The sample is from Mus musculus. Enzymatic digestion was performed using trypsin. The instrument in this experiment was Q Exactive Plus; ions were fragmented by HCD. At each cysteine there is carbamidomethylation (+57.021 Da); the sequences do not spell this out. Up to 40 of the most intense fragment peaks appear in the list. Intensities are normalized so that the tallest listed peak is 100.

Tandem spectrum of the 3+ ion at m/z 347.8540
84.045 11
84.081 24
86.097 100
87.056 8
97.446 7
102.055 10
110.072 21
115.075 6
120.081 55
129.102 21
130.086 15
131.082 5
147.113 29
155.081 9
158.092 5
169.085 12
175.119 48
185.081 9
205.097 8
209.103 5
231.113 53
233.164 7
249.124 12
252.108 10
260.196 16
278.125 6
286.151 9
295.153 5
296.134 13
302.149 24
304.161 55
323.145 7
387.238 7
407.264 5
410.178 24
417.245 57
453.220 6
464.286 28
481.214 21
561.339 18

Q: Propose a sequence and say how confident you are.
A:
1) SAHNAPGFLK (0.99)

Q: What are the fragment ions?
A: 147.113 [y1]; 260.196 [y2]; 407.264 [y3]; 464.286 [y4]; 561.339 [y5]; 296.134 [b3]; 410.178 [b4]; 481.214 [b5]; 129.102 [y1-H2O]; 130.086 [y1-NH3]; 278.125 [b3-H2O]; 131.082 [a2]; 453.220 [a5]; 155.081 [int. PG]; 205.097 [int. GF]; 209.103 [int. AH]; 252.108 [int. HN]; 302.149 [int. PGF]; 323.145 [int. AHN]; 84.081 [Imm-K-NH3]; 86.097 [Imm-L/I]; 87.056 [Imm-N]; 110.072 [Imm-H]; 120.081 [Imm-F]

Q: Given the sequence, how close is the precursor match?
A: Theoretical m/z = 347.8541, thus error = -0.2 ppm.

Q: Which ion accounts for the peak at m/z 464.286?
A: The identity of the m/z 464.286 peak is y4: the last 4 residues (GFLK), charge 1+.